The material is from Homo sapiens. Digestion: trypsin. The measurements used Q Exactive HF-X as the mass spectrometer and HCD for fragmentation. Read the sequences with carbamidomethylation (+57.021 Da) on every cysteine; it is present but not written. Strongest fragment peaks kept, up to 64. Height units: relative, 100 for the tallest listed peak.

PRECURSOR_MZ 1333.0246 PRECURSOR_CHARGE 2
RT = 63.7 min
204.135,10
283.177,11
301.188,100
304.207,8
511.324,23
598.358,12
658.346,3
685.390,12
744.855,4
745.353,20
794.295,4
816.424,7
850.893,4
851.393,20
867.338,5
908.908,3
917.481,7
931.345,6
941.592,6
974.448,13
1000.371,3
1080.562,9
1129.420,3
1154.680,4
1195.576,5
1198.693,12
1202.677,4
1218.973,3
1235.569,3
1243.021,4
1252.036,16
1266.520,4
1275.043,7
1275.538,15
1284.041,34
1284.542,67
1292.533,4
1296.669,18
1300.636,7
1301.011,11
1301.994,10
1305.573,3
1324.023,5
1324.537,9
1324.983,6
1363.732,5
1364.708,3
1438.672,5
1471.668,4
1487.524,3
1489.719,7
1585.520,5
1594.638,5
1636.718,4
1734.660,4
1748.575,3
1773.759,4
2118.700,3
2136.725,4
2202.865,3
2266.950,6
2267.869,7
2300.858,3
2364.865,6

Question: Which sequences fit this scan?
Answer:
1. LDSSEM[Oxidation]DHS[Phospho]ENEDYTMSSPLPGK, 0.99

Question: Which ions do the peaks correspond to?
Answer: 204.135: y2, 301.188: y3, 511.324: y5, 598.358: y6, 685.390: y7, 816.424: y8, 917.481: y9, 1195.576: y11, 1438.672: y13, 1218.973: y21^2, 794.295: b7, 931.345: b8, 1585.520: b13, 1748.575: b14, 2364.865: b20, 283.177: y3-18, 1636.718: y15-98, 1773.759: y16-98, 1000.371: b9-98, 1129.420: b10-98, 1487.524: b13-98, 2136.725: b18-18, 2300.858: b20-64, 1284.041: precursor-98^2, 1324.023: precursor-18^2, 1284.542: precursor-98^2 iso1

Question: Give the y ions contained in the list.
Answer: y2, y3, y5, y6, y7, y8, y9, y11, y13 and y21.

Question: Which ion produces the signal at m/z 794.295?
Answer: The identity of the m/z 794.295 peak is b7: the first 7 residues (LDSSEMD), charge 1+.

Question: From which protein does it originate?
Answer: Sister chromatid cohesion protein PDS5 homolog B (PDS5B, Q9NTI5), residues 1174 to 1196.